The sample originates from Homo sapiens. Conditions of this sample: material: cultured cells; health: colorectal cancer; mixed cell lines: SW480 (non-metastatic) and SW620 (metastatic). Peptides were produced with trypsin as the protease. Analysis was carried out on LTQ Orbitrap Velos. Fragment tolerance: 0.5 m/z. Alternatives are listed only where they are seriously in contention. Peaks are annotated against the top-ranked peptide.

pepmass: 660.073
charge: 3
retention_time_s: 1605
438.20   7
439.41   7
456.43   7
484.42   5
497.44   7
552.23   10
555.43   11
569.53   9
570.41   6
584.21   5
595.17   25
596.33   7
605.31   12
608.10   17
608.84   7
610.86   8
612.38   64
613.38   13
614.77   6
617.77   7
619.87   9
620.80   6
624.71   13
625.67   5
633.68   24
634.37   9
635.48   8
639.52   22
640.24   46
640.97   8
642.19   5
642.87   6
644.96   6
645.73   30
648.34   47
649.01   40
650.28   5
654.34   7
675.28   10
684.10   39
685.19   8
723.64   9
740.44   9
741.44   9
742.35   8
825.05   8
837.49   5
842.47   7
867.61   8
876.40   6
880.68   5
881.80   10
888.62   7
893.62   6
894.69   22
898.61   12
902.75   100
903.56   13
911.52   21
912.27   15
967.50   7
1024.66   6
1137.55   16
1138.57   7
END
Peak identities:
740.44 y6+
741.44 y13++
967.50 b8+
484.42 b8++
1024.66 b9+
1137.55 b10+
569.53 b10++
619.87 b11++
902.75 b16++
610.86 b11-H2O++
612.38 y5+ or b5+
684.10 y12++ or b12++
1138.57 b10+ iso1
Leading candidate: KVLRDNIQGITKPAIRR
Probability: 99%
Modifications: none | Elemental formula: C86H156N30O23 | Explained intensity: 32% | Backbone bonds with an ion: 6 of 16 | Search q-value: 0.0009 | Organism: Homo sapiens | Measured neutral mass: 1977.197 Da